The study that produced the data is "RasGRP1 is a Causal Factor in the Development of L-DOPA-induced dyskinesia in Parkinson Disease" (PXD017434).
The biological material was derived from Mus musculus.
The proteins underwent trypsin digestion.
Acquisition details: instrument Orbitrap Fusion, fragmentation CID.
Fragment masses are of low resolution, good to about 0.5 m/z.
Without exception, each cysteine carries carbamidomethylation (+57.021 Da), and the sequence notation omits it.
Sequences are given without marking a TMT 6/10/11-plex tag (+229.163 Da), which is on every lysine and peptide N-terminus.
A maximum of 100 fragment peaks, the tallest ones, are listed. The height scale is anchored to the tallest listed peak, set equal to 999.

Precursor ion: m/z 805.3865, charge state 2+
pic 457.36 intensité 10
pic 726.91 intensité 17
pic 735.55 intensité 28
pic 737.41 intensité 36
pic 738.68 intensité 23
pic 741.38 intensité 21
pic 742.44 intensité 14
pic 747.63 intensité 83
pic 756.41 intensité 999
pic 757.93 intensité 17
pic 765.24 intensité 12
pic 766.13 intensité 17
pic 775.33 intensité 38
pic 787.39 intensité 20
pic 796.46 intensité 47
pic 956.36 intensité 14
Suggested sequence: ARPNS[Phospho]PQSSGSGR
How sure: 0.50
Matched peaks: 737.41: b5-98 | 756.41: prec-98^2 | 775.33: y8 | 796.46: prec-18^2